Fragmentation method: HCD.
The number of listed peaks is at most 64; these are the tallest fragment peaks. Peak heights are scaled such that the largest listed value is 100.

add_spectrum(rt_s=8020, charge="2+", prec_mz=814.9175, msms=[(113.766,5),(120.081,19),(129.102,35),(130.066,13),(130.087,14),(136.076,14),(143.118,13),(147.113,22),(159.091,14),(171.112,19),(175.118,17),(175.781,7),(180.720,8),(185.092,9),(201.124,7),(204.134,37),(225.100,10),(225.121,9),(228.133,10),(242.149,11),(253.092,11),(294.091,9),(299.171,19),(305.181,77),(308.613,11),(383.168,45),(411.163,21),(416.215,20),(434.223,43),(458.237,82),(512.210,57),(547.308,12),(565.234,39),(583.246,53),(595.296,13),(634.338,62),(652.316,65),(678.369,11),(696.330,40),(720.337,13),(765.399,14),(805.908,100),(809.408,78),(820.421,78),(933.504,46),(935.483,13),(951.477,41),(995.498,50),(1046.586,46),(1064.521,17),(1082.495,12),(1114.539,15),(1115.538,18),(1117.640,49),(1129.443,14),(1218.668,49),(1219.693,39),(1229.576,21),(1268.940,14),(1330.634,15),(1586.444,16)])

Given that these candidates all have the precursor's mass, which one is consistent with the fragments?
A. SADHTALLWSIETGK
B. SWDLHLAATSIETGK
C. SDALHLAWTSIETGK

Candidate A: SADHTALLWSIETGK. For the b and y ions, the match counts are 17 for A, 8 for B and 8 for C.

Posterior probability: 99%
What each peak is: 805.908 [prec-H2O 2+]; 809.408 [b(8)]; 820.421 [y(7)]; 305.181 [y(3)]; 634.338 [y(6)]; 512.210 [b(5)]; 583.246 [b(6)]; 995.498 [b(9)]; 1218.668 [y(11)]; 1046.586 [y(9)]; 933.504 [y(8)]; 383.168 [a(4)]; 434.223 [y(4)]; 696.330 [b(7)]; 565.234 [b(6)-H2O]; 204.134 [y(2)]; 129.102 [y(1)-H2O]; 147.113 [y(1)]; 411.163 [b(4)]; 416.215 [y(4)-H2O]; 1064.521 [b(10)-H2O]; 159.091 [immonium W]; 130.087 [y(1)-NH3]; 547.308 [y(5)]; 253.092 [int(DH)]; 678.369 [y(12) 2+]; 225.100 [int(DH-CO)]; 201.124 [int(SI)]